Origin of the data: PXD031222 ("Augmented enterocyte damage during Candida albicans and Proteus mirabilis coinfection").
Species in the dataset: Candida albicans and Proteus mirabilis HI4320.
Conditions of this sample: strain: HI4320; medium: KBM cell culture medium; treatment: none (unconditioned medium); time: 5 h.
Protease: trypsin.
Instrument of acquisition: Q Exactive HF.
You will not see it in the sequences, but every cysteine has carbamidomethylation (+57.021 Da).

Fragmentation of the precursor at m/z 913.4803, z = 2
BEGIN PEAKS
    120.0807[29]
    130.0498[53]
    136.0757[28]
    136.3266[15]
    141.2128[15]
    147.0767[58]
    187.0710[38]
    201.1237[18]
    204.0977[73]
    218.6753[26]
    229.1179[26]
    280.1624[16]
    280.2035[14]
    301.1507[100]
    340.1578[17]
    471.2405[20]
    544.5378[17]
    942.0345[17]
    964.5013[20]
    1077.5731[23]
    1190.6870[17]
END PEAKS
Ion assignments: {"130.0498": "y1-17", "147.0767": "y1", "187.0710": "y2-17", "201.1237": "a2", "204.0977": "y2", "229.1179": "b2", "301.1507": "y3", "471.2405": "b4"}
Peptide matches:
- VEIEIQGTTEVVVQPGQ, 90%
Modified residues: none | Molecular formula: C79H132N20O29 | Calculated monoisotopic mass: 1824.9469 Da | Mass error: -0.5 ppm | Matched intensity: 60% | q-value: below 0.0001 | Protein match: Outer membrane protein A (ompA, B4EVD6) | Residues: 346-362 | Species: Proteus mirabilis | Observed mass: 1824.946 Da | Residues the ladder does not order: V1-E2, I3-E4, I5-Q14